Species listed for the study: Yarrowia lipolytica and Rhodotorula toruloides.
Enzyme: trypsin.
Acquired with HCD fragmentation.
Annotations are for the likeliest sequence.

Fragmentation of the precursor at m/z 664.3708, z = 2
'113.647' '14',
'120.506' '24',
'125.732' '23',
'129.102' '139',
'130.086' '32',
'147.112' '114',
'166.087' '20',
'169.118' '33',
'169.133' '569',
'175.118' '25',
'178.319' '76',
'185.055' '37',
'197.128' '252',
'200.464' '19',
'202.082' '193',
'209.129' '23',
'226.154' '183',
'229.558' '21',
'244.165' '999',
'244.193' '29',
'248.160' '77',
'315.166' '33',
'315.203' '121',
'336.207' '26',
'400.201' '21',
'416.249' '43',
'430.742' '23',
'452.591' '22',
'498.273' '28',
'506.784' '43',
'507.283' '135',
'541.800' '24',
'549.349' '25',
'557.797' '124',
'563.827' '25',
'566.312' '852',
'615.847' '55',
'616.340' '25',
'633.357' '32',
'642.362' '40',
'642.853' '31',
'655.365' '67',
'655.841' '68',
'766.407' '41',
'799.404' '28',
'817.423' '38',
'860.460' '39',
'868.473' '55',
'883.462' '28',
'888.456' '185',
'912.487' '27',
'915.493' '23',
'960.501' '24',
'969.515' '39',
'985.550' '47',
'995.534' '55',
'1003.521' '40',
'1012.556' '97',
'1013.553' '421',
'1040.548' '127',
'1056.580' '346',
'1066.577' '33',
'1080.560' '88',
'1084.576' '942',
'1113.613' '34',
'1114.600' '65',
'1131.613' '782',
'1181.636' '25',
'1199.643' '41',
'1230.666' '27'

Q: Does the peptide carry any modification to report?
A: No, there is none to report.

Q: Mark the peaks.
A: y1+ +K (147.112), y2+ +P (244.165), y3+ +A (315.203), y4+ +T (416.249), y10+ (1131.613), y10++ (566.312), y11+ +V (1230.666), y11++ (615.847), b2+ +PV (197.128), b5+ +PVR (549.349), b8+ +DFT (912.487), b9+ +T (1013.553), b10+ +A (1084.576), b11+ +P (1181.636), y1-H2O+ (129.102), y1-NH3+ (130.086), y2-H2O+ (226.154), y10-H2O+ (1113.613), y10-NH3+ (1114.600), y10-NH3++ (557.797), b9-H2O+ (995.534), b9-H2O++ (498.273), b10-H2O+ (1066.577), a2+ (169.133), a9+ (985.550), a10+ (1056.580), prec-H2O++ (655.365)

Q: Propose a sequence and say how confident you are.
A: PVPVRDFTTAPK - confident, 99%

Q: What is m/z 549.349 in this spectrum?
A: The peak at m/z 549.349 is b5+: the first 5 residues (PVPVR), charge 1+.